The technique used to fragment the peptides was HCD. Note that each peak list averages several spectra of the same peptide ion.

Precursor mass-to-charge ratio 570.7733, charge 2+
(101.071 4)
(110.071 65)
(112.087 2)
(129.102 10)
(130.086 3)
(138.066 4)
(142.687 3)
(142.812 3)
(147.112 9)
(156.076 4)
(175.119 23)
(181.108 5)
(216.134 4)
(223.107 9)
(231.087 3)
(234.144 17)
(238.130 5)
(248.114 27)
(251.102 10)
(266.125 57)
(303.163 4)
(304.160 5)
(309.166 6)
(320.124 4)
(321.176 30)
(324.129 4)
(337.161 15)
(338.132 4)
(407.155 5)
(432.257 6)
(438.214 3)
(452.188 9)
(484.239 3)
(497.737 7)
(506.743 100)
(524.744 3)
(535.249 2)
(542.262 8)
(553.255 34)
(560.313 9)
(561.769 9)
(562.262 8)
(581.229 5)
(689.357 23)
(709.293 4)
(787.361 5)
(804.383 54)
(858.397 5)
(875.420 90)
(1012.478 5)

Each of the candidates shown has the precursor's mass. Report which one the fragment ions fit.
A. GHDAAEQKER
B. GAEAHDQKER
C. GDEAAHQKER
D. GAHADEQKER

It's D: GAHADEQKER.

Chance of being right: 99%
Peak identities: y8(2+) = 506.743, y7 = 875.420, imm(H) = 110.071, b3 = 266.125, y6 = 804.383, b3-H2O = 248.114, y5 = 689.357, y1 = 175.119, b4 = 337.161, y4 = 560.313, prec-H2O(2+) = 561.769, b5 = 452.188, prec-NH3(2+) = 562.262, y9(2+) = 542.262, y8-H2O(2+) = 497.737, a4 = 309.166, y3 = 432.257, y8 = 1012.478, y2 = 304.160, y7-NH3 = 858.397, b6 = 581.229, a3 = 238.130, y6-NH3 = 787.361, a2 = 101.071, HAD internal = 324.129, b7 = 709.293, y7(2+) = 438.214, imm(R-NH3) = 112.087